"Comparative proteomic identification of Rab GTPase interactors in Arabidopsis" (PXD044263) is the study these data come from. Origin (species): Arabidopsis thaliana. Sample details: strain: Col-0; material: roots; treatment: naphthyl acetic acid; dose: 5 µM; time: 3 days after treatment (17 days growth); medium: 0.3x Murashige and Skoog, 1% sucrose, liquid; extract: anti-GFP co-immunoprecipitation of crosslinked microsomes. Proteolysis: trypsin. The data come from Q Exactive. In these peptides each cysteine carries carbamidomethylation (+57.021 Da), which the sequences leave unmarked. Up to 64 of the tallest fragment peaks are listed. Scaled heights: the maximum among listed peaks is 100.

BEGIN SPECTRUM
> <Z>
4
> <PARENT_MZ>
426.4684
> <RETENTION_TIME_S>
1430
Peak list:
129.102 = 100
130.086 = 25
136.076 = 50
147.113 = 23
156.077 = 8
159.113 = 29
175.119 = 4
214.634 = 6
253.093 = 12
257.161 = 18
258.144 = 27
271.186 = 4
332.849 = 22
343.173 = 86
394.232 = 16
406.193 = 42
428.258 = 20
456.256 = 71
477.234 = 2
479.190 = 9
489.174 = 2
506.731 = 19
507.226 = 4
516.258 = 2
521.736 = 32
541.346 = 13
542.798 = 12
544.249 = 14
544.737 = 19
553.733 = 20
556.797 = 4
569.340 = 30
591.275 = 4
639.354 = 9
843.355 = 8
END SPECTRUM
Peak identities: 147.113 [y1+ +K]; 477.234 [y4+ +SDQ]; 591.275 [y5+ +N]; 843.355 [y7+ +DH]; 343.173 [b3+ +ARD]; 456.256 [b4+ +L]; 569.340 [b5+ +L]; 556.797 [b9++]; 129.102 [y1-H2O+]; 130.086 [y1-NH3+]; 257.161 [y2-H2O+]; 258.144 [y2-NH3+]; 541.346 [a5+]; 253.093 [internal DH]; 544.249 [internal YKDH]; 136.076 [imm(Y)]
Call: ARDLLYKDHNSDQK (secure)
Modified residues: none
Calculated mass: 1701.8434 Da
Mass error: +0.6 ppm
Bond coverage: 7 of 13
Stretches of unproven order: A1-D3, Y6-K7, D8-H9, S11-Q13